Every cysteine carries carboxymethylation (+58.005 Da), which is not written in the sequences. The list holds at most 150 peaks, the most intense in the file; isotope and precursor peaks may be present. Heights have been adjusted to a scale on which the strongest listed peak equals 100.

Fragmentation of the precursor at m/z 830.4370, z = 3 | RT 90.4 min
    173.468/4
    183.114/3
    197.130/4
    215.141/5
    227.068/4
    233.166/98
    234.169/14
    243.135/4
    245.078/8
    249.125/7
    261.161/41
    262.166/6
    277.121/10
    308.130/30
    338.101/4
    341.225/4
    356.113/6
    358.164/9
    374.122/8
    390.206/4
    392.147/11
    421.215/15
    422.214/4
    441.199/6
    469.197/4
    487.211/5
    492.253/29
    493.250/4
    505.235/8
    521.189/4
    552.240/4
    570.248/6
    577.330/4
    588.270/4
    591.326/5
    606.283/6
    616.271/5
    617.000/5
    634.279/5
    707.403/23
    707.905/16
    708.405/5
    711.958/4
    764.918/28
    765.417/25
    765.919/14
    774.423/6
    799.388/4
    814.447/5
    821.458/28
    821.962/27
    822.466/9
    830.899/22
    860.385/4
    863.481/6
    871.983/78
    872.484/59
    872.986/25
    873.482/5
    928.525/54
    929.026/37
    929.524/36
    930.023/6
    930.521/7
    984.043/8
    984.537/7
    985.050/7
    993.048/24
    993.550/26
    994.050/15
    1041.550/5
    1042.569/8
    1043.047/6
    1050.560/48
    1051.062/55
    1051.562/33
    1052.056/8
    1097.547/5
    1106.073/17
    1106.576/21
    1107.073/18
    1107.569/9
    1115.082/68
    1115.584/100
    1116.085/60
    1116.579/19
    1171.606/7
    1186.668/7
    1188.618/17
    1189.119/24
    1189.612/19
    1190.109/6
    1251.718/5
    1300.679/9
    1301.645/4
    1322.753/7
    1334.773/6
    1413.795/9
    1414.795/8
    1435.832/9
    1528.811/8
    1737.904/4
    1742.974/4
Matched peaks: y2 = 308.130; y3 = 421.215; y4 = 492.253; y5 = 591.326; y10 = 1186.668; y12 = 1413.795; y12++ = 707.403; y13++ = 764.918; y14++ = 821.458; y15 = 1742.974; y15++ = 871.983; y16++ = 928.525; y17++ = 993.048; y18++ = 1050.560; y19++ = 1115.082; y20++ = 1188.618; b2 = 261.161; b3 = 390.206; b4 = 505.235; b5 = 634.279; y17-H2O++ = 984.043; y18-H2O++ = 1041.550; y19-H2O++ = 1106.073; b5-H2O = 616.271; a2 = 233.166; a5 = 606.283; internal LT-H2O = 197.130; internal LT = 215.141; internal ED-H2O = 227.068; internal EL = 243.135; internal ED = 245.078; internal FE-CO = 249.125; internal FE = 277.121; internal EDE-H2O = 356.113; internal DEL = 358.164; internal EDE = 374.122; internal FED = 392.147; internal FEDE = 521.189; a2 iso1 = 234.169; b2 iso1 = 262.166; y3 iso1 = 422.214; y12++ iso1 = 707.905; y12++ iso2 = 708.405; y13++ iso1 = 765.417; y13++ iso2 = 765.919; y14++ iso1 = 821.962; y14++ iso2 = 822.466; y15++ iso1 = 872.484; y15++ iso2 = 872.986; y15++ iso3 = 873.482; y16++ iso1 = 929.026; y16++ iso2 = 929.524; y16++ iso3 = 930.023; y17-H2O++ iso1 = 984.537; y17++ iso1 = 993.550; y17++ iso2 = 994.050; y18++ iso1 = 1051.062; y18++ iso2 = 1051.562; y18++ iso3 = 1052.056; y19-H2O++ iso1 = 1106.576; y19-H2O++ iso2 = 1107.073; y19-H2O++ iso3 = 1107.569; y19++ iso1 = 1115.584; y19++ iso2 = 1116.085; y19++ iso3 = 1116.579; y20++ iso1 = 1189.119; y20++ iso2 = 1189.612; y20++ iso3 = 1190.109; y12 iso1 = 1414.795
Top hit: LFEDELTLDNLTRPQLVALCK
Match confidence: 99%
Molecular formula: C110H181N27O36S
Theoretical neutral mass: 2488.2883 Da
Precursor error: +0.3 ppm
Intensity explained: 88%
Cleavages seen: 14 of 20
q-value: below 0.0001

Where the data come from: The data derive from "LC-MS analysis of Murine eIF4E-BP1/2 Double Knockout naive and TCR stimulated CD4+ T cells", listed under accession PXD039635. This one is from Mus musculus. Experimental condition: material: CD4+ T cells. The protease here was trypsin. The data come from Orbitrap Fusion.